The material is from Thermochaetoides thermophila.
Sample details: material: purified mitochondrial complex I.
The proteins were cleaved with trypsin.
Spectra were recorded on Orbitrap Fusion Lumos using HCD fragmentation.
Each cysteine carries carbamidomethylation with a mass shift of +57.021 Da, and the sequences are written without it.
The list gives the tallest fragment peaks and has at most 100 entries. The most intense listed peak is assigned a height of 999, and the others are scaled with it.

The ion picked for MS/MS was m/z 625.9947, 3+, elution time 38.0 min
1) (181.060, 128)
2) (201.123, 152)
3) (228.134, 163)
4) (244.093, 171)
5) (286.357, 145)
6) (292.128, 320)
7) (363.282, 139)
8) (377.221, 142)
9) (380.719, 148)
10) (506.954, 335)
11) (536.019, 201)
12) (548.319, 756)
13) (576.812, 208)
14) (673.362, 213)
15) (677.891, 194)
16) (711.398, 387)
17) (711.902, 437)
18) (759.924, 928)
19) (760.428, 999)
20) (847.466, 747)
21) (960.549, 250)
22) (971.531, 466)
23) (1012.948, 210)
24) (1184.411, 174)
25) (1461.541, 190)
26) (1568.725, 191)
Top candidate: AGDNPGLVLYRGDPYIR (highly likely)
Chemical formula: C84H130N24O25
Monoisotopic mass: 1874.9639 Da
Matched intensity: 46%
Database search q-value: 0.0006
Organism: Chaetomium thermophilum
Peak assignments:
m/z 244.093: b3
m/z 548.319: y4
m/z 576.812: y9²⁺
m/z 711.398: y12²⁺
m/z 711.902: y12²⁺ 13C
m/z 759.924: y13²⁺
m/z 760.428: y13²⁺ 13C